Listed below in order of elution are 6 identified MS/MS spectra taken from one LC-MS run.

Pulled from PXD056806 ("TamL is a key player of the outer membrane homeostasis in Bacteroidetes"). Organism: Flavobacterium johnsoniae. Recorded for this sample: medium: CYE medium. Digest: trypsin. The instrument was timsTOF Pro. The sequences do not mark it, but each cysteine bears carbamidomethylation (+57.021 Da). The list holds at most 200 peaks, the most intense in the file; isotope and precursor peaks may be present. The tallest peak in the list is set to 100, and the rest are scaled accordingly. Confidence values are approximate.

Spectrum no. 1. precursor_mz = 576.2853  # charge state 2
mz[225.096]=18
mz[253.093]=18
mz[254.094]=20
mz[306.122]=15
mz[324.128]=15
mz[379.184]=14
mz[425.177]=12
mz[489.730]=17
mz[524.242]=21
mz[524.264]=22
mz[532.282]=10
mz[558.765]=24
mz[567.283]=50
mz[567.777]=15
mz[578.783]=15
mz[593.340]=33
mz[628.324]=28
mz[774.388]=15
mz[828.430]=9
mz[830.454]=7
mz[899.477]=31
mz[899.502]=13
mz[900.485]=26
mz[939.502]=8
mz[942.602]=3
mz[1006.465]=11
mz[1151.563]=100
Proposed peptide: DHATVLHACK
Reliability: very high, 99%
Modifications: only the fixed ones; Organism: Flavobacterium johnsoniae; Observed mass: 1150.556 Da
Labelled peaks: a2 225.10; b2 253.09; b3-H2O 306.12; b3 324.13; b4 425.18; b5 524.24; prec-H2O^2 567.28; prec-NH3^2 567.78; y5 628.32; b7 774.39; y7 828.43; y8 899.48; y8 13C 900.49; prec 1151.56

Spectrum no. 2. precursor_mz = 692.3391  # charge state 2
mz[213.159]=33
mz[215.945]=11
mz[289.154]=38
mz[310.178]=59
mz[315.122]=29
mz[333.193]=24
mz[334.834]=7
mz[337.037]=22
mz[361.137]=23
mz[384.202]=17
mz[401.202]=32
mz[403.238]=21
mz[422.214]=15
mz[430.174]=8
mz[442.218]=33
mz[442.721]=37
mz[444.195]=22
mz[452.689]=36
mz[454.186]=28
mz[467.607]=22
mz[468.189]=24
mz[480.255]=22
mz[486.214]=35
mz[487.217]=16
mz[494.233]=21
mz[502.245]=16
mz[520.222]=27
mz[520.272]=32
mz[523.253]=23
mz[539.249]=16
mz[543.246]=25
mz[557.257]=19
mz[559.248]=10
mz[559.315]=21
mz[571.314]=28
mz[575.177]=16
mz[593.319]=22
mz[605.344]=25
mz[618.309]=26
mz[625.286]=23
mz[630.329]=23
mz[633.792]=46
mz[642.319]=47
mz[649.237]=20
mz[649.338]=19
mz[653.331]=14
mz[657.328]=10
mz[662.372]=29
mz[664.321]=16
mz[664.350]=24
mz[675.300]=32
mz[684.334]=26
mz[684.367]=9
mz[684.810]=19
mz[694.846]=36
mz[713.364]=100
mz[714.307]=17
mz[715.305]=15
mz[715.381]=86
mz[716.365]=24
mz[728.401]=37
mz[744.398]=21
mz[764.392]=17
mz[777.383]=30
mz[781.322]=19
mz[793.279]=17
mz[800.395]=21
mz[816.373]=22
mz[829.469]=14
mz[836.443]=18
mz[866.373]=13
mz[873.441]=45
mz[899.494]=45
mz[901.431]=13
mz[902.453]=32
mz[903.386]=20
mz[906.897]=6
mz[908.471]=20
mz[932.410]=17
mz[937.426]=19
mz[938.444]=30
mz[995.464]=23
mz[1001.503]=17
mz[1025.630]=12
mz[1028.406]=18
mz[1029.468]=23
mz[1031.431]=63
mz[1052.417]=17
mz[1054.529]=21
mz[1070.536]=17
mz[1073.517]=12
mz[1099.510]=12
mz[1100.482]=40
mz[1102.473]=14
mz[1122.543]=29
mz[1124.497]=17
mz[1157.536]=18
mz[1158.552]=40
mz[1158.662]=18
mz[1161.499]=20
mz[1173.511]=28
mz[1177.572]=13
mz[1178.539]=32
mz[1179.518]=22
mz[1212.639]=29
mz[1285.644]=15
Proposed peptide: IVAYCDGLM[+15.9949]VAR
Reliability: high, 90%
Modifications: oxidation on M9; Observed mass: 1382.664 Da
Labelled peaks: b2 213.16; y5 605.34; y6 662.37; y7 777.38; y8 937.43; y9 1100.48

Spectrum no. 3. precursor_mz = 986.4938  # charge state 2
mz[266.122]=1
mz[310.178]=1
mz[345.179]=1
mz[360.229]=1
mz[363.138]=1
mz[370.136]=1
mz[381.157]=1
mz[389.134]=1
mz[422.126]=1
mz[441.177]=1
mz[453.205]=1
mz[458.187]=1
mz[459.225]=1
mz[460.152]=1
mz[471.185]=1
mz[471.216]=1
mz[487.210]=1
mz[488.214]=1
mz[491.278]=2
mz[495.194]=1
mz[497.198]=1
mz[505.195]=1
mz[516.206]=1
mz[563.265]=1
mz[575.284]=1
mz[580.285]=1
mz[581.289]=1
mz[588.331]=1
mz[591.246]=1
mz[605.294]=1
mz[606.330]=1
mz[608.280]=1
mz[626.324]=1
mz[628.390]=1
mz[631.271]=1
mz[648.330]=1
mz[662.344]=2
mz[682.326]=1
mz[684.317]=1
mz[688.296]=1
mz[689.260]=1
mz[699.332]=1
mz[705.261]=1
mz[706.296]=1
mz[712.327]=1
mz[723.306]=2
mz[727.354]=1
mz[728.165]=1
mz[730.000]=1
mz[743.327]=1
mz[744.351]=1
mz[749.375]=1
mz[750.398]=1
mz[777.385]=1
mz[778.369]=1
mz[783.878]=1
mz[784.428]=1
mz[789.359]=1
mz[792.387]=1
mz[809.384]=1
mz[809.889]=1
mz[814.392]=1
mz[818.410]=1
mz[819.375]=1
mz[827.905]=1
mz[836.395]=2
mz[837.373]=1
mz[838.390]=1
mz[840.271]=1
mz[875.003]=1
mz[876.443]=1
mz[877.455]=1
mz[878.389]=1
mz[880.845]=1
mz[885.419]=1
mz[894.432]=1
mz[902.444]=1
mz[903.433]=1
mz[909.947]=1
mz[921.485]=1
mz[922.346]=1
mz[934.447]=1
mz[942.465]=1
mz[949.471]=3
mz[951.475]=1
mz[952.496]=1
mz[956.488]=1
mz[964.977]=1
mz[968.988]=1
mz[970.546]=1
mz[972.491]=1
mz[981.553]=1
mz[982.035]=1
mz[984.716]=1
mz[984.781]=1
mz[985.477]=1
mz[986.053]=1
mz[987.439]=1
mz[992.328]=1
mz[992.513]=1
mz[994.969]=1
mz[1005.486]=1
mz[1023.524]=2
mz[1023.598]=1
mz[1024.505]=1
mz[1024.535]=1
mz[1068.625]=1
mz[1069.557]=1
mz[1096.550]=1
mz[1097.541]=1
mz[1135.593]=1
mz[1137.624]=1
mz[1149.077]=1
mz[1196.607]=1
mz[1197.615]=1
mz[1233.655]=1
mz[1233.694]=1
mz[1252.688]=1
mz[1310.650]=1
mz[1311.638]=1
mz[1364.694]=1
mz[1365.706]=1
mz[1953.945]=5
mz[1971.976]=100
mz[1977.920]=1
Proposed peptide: HQDNLDLLFVDGNTATAK
Reliability: high, 90%
Modifications: none; Organism: Flavobacterium johnsoniae; Observed mass: 1970.973 Da
Labelled peaks: b2 266.12; b3-H2O 363.14; b3 381.16; y5 491.28; b4 495.19; a5 580.29; b5-NH3 591.25; b5 608.28; y7 662.34; b6 723.31; y8 777.39; b7-NH3 819.38; b7 836.40; y9 876.44; a8 921.49; b8 949.47; y10-H2O 1005.49; y10 1023.52; y10 13C 1024.54; b9 1096.55; b11 1310.65; y13 1364.69; y13 13C 1365.71; prec 1971.98

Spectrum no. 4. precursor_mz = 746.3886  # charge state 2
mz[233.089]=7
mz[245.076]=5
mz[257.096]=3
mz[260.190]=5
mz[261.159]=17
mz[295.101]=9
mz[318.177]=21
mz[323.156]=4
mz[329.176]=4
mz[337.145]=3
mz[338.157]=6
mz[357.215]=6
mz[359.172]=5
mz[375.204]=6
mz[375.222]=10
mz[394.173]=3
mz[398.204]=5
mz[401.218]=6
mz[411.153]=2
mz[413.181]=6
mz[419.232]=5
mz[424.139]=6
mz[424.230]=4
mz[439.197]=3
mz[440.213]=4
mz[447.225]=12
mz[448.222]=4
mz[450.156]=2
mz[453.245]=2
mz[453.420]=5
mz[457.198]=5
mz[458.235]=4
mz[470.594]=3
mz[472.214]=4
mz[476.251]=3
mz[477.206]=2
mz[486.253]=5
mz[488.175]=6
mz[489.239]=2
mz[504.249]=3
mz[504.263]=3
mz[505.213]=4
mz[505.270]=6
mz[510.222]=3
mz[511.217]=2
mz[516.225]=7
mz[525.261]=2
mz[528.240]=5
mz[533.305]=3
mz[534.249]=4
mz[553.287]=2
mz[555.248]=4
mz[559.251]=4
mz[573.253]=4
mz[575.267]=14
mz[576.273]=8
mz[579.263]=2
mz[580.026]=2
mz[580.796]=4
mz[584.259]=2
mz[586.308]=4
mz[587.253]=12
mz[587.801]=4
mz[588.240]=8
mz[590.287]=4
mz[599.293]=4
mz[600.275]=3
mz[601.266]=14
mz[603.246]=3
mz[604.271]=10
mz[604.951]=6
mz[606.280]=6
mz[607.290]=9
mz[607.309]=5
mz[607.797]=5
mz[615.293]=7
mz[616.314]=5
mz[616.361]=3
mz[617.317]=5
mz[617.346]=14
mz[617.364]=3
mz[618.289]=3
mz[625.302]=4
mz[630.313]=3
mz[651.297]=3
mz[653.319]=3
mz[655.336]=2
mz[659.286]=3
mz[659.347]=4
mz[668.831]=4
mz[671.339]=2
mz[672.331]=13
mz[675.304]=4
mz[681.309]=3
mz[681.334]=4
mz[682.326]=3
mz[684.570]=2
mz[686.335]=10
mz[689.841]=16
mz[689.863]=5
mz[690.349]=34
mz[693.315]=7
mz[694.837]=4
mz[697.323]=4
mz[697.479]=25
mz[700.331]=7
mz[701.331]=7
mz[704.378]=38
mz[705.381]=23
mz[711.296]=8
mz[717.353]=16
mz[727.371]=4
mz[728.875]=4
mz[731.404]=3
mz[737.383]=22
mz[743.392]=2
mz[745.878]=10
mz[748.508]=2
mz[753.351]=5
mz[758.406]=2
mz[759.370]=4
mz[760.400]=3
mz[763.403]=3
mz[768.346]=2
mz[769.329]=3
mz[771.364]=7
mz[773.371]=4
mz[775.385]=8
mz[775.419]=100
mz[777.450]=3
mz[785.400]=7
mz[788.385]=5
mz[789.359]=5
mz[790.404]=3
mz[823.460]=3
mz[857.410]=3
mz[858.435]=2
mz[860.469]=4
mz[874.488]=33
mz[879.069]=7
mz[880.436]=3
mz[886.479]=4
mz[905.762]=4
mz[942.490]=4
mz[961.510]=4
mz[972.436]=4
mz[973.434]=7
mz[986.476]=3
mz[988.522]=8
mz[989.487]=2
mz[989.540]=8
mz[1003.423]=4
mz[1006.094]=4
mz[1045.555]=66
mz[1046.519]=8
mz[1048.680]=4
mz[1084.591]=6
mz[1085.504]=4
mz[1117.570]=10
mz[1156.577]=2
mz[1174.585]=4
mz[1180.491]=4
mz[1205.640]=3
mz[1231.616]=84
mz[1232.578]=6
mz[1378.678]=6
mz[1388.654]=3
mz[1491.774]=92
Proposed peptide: LFGEGNVASLEDLK
Reliability: very high, 99%
Modifications: none; Organism: Flavobacterium johnsoniae; Observed mass: 1490.763 Da
Labelled peaks: ED internal 245.08; b2 261.16; b3 318.18; y3-H2O 357.22; y3 375.22; b4 447.23; a5 476.25; y4-H2O 486.25; b5 504.25; y4 504.26; y11^2 587.80; a6 590.29; b6-H2O 600.28; b6-NH3 601.27; y12-H2O^2 607.31; y12^2 616.31; y5 617.35; b6 618.29; y13-NH3^2 681.33; y13^2 689.84; b7-NH3 700.33; y6 704.38; y6 13C 705.38; b7 717.35; prec-H2O^2 737.38; y7-NH3 758.41; a8 760.40; b8-NH3 771.36; y7 775.42; b8 788.39; b9-H2O 857.41; y8 874.49; b10 988.52; y10 1045.56; b11 1117.57; y11-H2O 1156.58; y11 1174.59; y12 1231.62; b12 1232.58; y13 1378.68; prec 1491.77

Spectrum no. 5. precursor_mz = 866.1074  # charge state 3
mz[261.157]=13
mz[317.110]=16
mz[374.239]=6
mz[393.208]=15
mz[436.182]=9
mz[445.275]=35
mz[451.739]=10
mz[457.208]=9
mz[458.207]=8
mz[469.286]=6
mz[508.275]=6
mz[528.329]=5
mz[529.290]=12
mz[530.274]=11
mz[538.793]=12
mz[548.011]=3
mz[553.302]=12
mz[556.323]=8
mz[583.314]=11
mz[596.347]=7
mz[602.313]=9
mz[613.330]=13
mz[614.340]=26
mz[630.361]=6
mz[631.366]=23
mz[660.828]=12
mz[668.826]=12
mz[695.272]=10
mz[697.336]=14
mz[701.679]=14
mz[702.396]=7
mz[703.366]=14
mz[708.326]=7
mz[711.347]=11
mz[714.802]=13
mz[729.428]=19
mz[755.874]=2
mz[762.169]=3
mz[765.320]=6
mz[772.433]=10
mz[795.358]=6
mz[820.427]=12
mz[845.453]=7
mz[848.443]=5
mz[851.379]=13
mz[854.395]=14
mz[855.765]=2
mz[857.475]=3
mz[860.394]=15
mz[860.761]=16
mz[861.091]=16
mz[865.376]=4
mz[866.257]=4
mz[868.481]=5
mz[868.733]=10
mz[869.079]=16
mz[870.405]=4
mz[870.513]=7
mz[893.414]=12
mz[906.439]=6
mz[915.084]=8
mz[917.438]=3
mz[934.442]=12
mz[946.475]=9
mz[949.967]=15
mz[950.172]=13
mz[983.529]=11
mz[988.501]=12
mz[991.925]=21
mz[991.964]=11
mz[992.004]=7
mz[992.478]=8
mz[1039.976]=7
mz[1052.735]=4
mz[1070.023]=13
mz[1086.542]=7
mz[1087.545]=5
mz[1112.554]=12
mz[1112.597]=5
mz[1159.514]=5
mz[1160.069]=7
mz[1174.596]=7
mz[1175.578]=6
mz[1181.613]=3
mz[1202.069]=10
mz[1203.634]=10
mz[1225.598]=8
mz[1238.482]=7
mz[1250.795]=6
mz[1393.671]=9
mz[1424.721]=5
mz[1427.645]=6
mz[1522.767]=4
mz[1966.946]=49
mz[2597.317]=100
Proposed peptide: DKASVLSFNLQGYSNDQVGQALNK
Reliability: very high, 99%
Modifications: none; Observed mass: 2595.300 Da
Labelled peaks: y2 261.16; SND internal 317.11; y3 374.24; QGYS internal 436.18; y4 445.28; b10-H2O^2 529.29; b6-H2O 596.35; b11^2 602.31; y6-NH3 613.33; b6 614.34; y6 630.36; y12^2 668.83; y13^2 697.34; b13-H2O^2 703.37; y7 729.43; b14^2 755.87; b8 848.44; y8 857.48; b16^2 870.41; b17^2 934.44; y18^2 991.96; y10 1086.54; y10 13C 1087.55; b22-NH3^2 1160.07; b11 1203.63; b23^2 1225.60; y13 1393.67; b18 1966.95

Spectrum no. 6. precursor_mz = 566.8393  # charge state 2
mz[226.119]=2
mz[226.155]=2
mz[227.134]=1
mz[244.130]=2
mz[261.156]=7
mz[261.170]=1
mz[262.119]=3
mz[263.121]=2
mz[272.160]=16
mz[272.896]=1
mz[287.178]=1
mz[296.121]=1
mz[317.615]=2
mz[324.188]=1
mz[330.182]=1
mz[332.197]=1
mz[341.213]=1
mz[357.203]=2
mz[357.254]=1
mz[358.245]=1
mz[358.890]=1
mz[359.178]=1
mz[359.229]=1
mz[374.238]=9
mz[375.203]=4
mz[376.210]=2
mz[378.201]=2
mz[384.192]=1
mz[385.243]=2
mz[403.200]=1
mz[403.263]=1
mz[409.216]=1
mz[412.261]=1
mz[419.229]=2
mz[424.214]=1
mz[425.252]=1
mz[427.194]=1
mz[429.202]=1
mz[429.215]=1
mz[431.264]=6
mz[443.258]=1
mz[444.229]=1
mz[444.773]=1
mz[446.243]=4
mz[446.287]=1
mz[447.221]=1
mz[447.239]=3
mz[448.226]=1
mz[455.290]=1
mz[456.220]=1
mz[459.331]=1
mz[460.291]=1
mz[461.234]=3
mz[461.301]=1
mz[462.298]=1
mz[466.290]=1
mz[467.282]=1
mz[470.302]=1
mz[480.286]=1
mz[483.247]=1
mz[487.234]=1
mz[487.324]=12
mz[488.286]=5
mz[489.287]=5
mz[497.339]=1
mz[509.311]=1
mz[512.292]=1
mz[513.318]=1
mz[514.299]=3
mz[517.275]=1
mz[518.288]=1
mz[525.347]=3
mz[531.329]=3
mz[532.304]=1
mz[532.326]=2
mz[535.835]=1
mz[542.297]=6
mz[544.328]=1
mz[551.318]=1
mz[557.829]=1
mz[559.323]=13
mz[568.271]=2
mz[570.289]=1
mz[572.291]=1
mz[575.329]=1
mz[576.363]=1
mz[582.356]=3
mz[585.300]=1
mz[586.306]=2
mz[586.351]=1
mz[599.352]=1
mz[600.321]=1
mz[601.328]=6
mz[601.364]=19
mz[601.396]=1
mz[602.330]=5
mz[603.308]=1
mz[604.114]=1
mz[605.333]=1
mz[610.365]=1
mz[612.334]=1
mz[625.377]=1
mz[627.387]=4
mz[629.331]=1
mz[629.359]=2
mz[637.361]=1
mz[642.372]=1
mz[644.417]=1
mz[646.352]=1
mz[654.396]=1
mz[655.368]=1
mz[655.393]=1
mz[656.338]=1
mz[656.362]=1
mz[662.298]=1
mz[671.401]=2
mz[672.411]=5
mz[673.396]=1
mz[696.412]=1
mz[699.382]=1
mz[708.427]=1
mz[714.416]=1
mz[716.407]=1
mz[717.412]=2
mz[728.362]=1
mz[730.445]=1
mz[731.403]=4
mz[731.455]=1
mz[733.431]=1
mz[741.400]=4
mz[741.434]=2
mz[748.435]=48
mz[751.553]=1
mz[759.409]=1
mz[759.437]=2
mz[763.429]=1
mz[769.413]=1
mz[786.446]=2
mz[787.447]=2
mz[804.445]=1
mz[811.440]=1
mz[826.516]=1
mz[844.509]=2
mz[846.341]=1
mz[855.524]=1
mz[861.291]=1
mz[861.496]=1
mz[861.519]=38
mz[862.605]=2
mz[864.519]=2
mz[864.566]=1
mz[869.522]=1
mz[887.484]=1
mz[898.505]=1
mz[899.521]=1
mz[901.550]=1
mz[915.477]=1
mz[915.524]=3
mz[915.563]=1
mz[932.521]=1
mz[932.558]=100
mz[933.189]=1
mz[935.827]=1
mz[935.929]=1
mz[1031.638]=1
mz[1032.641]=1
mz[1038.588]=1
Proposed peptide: TVALFNLLNK
Reliability: very high, 99%
Modifications: none; Organism: Flavobacterium johnsoniae; Observed mass: 1131.664 Da
Labelled peaks: y2-NH3 244.13; y2 261.16; FN internal 262.12; b3 272.16; ALF internal 332.20; y3 374.24; LFN internal 375.20; LFN internal 13C 376.21; b4 385.24; y7^2 431.26; ALFN internal 446.24; y4-NH3 470.30; y4 487.32; LFNL internal 488.29; b5-H2O 514.30; b5 532.30; prec-H2O^2 557.83; y5 601.36; b6-NH3 629.33; b6 646.35; y6-NH3 731.40; b7-H2O 741.43; y6 748.44; b7 759.44; y7 861.52; y8-NH3 915.52; y8 932.56; y9 1031.64; y9 13C 1032.64